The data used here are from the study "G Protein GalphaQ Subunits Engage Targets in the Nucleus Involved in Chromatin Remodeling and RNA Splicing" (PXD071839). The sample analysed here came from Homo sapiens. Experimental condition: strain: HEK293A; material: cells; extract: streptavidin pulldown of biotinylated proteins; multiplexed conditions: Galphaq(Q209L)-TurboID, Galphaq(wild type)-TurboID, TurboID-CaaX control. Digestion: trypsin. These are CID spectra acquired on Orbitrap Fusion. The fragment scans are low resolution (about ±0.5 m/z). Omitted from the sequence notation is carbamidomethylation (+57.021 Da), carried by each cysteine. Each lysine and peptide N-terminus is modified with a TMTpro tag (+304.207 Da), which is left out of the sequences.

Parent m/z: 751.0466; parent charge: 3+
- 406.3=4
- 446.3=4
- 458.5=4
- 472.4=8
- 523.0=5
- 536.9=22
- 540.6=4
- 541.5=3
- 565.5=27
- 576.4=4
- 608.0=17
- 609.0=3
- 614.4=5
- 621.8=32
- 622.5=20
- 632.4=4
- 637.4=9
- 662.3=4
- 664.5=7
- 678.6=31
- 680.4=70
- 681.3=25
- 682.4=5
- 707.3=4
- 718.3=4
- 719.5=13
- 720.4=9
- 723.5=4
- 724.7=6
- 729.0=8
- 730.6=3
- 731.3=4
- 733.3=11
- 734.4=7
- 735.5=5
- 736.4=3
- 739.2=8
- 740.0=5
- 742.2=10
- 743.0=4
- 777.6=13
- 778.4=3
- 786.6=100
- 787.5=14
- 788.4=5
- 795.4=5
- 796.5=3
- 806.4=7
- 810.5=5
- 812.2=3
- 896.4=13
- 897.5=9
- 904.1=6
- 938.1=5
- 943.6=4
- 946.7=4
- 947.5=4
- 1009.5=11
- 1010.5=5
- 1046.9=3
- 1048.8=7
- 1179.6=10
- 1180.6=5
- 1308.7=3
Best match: TPESSHEGLITDPHSPSR
P(correct): 99%
Modifications: only the fixed ones | Chemical formula: C89[13C]7H152N26[15N]2O34 | Error: -1.0 ppm | Explained intensity: 67% | Bonds covered: 12 of 17 | Protein: Endothelin-converting enzyme 1 (ECE1, P42892) | Residues the ladder does not order: P2-E3, P13-H14, S15-R18
Annotation:
- 406.3=4 b1
- 446.3=4 y4
- 458.5=4 none
- 472.4=8 b6^2+
- 523.0=5 none
- 536.9=22 b7^2+
- 540.6=4 none
- 541.5=3 none
- 565.5=27 b8^2+
- 576.4=4 none
- 608.0=17 none
- 609.0=3 none
- 614.4=5 b3-H2O
- 621.8=32 b9^2+
- 622.5=20 none
- 632.4=4 b3
- 637.4=9 none
- 662.3=4 none
- 664.5=7 none
- 678.6=31 b10^2+
- 680.4=70 y6
- 681.3=25 y6 M+1
- 682.4=5 none
- 707.3=4 none
- 718.3=4 none
- 719.5=13 b4
- 720.4=9 none
- 723.5=4 y13^2+
- 724.7=6 none
- 729.0=8 b11^2+
- 730.6=3 none
- 731.3=4 none
- 733.3=11 none
- 734.4=7 none
- 735.5=5 none
- 736.4=3 none
- 739.2=8 none
- 740.0=5 none
- 742.2=10 none
- 743.0=4 none
- 777.6=13 b12-H2O^2+
- 778.4=3 none
- 786.6=100 b12^2+
- 787.5=14 none
- 788.4=5 none
- 795.4=5 y7
- 796.5=3 y7 M+1
- 806.4=7 b5
- 810.5=5 y15^2+
- 812.2=3 none
- 896.4=13 y8
- 897.5=9 y8 M+1
- 904.1=6 none
- 938.1=5 none
- 943.6=4 b6
- 946.7=4 none
- 947.5=4 none
- 1009.5=11 y9
- 1010.5=5 y9 M+1
- 1046.9=3 none
- 1048.8=7 none
- 1179.6=10 y11
- 1180.6=5 y11 M+1
- 1308.7=3 y12